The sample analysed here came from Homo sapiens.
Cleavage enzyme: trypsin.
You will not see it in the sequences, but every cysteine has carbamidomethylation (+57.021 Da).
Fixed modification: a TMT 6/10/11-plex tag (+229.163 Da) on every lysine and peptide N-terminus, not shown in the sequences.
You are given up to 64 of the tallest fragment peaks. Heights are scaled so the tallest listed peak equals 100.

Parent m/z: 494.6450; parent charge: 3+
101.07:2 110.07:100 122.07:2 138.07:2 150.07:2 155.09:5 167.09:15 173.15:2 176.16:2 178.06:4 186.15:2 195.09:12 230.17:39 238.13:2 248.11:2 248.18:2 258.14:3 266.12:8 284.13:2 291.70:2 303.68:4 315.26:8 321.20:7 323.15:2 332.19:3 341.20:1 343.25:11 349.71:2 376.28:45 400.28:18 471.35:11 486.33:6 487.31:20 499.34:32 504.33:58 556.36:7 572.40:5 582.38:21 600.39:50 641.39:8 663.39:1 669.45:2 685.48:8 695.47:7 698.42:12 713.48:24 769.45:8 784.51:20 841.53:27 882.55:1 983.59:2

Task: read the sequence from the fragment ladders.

Precursor m/z 494.6450 at 3+ works out to 1480.913 Da neutral mass.

From a start of water plus a proton (19.018), the y ions read from the C-terminal end:
y1 376.28: +357.26 = K(+229.16)
y2 504.33: +128.05 = Q
y3 641.39: +137.06 = H
y4 698.42: +57.03 = G
y5 769.45: +71.03 = A
y7 983.59: +214.14 = a gap that could be L/I + T
Remainder from the last y ion to MH+: 498.33 = a gap that could be L/I + R, after taking off the terminal +229.16

Beginning at a proton (1.007), read the b ions from the N-terminus:
b1 343.25: +342.24 = L/I with the terminal +229.16
b2 400.28: +57.03 = G
b3 499.34: +99.06 = V
b4 600.39: +101.05 = T
b5 713.48: +113.09 = L/I
b6 784.51: +71.03 = A
b7 841.53: +57.02 = G
Gap from the last b ion to MH+ - H2O: 622.38 = a gap (residues unknown)

Record: peptide IGVTLAGHQK, matched; mass 1480.913 Da, calculated. Caveat: nothing in these steps tells L from I.

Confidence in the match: confident, 99%
Labelled peaks: 376.28 -> y1 +K; 504.33 -> y2 +Q; 641.39 -> y3 +H; 321.20 -> y3 2+; 698.42 -> y4 +G; 349.71 -> y4 2+; 769.45 -> y5 +A; 983.59 -> y7 +TL; 343.25 -> b1 +I; 400.28 -> b2 +G; 499.34 -> b3 +V; 600.39 -> b4 +T; 713.48 -> b5 +L; 784.51 -> b6 +A; 841.53 -> b7 +G; 486.33 -> y2-H2O; 487.31 -> y2-NH3; 582.38 -> b4-H2O; 695.47 -> b5-H2O; 315.26 -> a1; 471.35 -> a3; 572.40 -> a4; 685.48 -> a5; 167.09 -> int. GH-CO; 195.09 -> int. GH; 238.13 -> int. HQ-CO; 258.14 -> int. GVT; 266.12 -> int. HQ; 323.15 -> int. GHQ; 101.07 -> imm. Q; 110.07 -> imm. H; 230.17 -> intact tag